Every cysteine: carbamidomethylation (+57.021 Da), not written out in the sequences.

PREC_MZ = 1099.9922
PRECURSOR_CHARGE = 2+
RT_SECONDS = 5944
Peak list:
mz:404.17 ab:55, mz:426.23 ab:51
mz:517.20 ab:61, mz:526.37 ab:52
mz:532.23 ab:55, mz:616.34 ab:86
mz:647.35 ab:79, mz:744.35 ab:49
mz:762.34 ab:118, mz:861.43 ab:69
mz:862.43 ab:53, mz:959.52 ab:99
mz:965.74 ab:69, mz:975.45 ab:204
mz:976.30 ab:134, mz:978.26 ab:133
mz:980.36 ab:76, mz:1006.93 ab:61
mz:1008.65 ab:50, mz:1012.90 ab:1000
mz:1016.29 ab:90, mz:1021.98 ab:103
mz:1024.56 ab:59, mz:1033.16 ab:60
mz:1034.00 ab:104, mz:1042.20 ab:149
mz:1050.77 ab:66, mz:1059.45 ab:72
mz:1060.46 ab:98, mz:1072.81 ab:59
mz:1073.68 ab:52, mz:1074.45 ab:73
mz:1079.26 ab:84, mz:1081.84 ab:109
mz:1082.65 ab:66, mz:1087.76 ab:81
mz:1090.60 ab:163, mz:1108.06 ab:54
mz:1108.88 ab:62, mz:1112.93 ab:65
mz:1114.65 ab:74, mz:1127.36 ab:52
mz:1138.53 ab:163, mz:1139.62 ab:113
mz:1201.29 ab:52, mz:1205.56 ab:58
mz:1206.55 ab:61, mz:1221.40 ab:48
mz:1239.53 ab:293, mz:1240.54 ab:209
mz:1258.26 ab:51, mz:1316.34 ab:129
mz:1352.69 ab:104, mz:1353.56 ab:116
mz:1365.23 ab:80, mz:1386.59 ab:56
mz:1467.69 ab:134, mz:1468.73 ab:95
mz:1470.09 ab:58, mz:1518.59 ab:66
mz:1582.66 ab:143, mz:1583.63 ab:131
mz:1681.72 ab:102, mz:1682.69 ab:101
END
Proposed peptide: DQCIVDDITYNVN(+0.98)DTFHK as its M+1 isotope, probability 0.90
Molecular formula: C94H140N24O35S
Calculated mass: 2196.9634 Da
Bond coverage: 14 of 17
From protein: Fibronectin (FN1, P02751)
Taxon: Homo sapiens
Order taken from the database: T15-K18
Fragment matches: 404.17: b3+ | 517.20: b4+ | 532.23: y4+ | 616.34: b5+ | 647.35: y5+ | 744.35: y6-H2O+ | 762.34: y6+ | 861.43: y7+ | 959.52: b8+ | 975.45: y8+ | 976.30: y8+ M+1 | 978.26: y16++ | 1042.20: y17++ | 1060.46: b9+ | 1090.60: p-H2O++ | 1138.53: y9+ | 1139.62: y9+ M+1 | 1205.56: b10-H2O+ | 1206.55: b10-NH3+ | 1239.53: y10+ | 1240.54: y10+ M+1 | 1352.69: y11+ | 1467.69: y12+ | 1468.73: y12+ M+1 | 1582.66: y13+ | 1583.63: y13+ M+1 | 1681.72: y14+ | 1682.69: y14+ M+1

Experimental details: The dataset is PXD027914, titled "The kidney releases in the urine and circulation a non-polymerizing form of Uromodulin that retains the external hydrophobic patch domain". organism=Homo sapiens. Sample details: method: Orbitrap Fusion Lumos, trypsin digest, CID. Proteolysis was carried out with trypsin. Fragment ions were generated by CID. Fragment masses are of low resolution, good to about 0.5 m/z.